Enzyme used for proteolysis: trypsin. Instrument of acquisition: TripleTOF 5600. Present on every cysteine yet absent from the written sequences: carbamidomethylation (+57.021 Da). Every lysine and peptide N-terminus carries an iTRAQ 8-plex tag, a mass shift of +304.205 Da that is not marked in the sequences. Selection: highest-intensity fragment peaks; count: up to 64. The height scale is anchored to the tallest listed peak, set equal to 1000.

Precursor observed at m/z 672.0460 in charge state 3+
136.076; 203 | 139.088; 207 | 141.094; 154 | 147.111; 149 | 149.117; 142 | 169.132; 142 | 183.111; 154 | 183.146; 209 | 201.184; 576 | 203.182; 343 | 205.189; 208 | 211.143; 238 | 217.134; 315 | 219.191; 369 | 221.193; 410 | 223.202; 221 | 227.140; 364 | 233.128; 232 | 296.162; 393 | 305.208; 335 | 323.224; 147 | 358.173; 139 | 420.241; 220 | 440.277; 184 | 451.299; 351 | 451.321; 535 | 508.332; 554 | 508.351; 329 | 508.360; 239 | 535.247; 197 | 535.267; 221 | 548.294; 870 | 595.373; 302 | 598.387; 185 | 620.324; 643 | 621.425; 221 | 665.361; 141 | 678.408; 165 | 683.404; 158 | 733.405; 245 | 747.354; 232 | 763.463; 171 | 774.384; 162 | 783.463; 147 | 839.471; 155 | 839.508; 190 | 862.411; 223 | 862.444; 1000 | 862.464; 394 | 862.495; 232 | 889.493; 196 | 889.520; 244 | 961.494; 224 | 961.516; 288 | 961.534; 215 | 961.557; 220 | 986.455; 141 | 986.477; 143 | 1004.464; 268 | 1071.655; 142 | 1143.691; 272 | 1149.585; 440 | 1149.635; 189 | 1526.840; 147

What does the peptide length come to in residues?
The peptide has 14 residues.

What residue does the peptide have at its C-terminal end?
The residue is lysine (K).

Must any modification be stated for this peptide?
Modifications to report: none.

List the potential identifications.
SGGNLEVMGLMLGK (firm)

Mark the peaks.
451.321 is y1; 508.332 is y2; 620.324 is b4; 621.425 is y3; 733.405 is b5; 862.464 is b6; 961.534 is b7; 1149.585 is b9

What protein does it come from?
MPN domain-containing protein (COPS5, A0ABI7WDK5), residues 71 to 84.

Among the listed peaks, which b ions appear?
b4, b5, b6, b7 and b9.